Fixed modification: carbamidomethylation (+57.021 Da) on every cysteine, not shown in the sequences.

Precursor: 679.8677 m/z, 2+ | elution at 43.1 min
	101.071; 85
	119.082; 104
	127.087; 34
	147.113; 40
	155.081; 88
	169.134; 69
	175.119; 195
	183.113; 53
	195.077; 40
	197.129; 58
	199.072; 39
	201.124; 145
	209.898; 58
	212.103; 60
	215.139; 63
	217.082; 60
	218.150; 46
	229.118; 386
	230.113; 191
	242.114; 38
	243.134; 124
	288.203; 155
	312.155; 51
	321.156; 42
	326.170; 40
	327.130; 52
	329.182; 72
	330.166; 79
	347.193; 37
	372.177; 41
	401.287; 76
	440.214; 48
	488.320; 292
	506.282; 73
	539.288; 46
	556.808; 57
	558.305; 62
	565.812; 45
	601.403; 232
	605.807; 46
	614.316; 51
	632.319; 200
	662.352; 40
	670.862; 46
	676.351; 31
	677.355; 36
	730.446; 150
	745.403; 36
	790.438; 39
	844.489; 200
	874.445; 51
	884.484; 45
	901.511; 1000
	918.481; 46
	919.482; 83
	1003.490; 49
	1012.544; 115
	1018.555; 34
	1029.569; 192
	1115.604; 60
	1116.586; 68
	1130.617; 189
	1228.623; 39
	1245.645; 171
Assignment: IDTQGNELSILR (confidence 0.99)
Mods: none
Chemical formula: C57H99N17O21
Calculated monoisotopic mass: 1357.7201 Da
Intensity explained: 72%
Backbone bonds with an ion: 11 of 11
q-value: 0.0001
Source protein: Sll1950 protein (sll1950, P73818)
Location: 156-167
Order not fixed by the main ion series: none
Peak assignments: 175.119 (y1) | 288.203 (y2) | 401.287 (y3) | 488.320 (y4) | 601.403 (y5) | 730.446 (y6) | 844.489 (y7) | 901.511 (y8) | 1029.569 (y9) | 1130.617 (y10) | 565.812 (y10^2) | 1245.645 (y11) | 229.118 (b2) | 330.166 (b3) | 884.484 (y8-NH3) | 1012.544 (y9-NH3) | 506.282 (y9-H2O^2) | 556.808 (y10-H2O^2) | 1228.623 (y11-NH3) | 614.316 (y11-H2O^2) | 312.155 (b3-H2O) | 440.214 (b4-H2O) | 201.124 (a2) | 670.862 (parent-H2O^2) | 199.072 (internal DT-H2O) | 212.103 (internal TQ-H2O) | 215.139 (internal EL-CO) | 217.082 (internal DT) | 230.113 (internal TQ) | 243.134 (internal EL) | 101.071 (Q immonium)

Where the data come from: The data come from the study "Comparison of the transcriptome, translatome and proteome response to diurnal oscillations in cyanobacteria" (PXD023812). The material is from Synechocystis sp. PCC 6803 substr. GT-I. Recorded for this sample: strain: PCC 6803 substrain GT-I; material: cells; medium: BG-11; setting: turbidostat photobioreactor, artificial day-night light regime, 7% CO2. Digestion of the proteins employed trypsin. Instrument and fragmentation method: Q Exactive HF, HCD.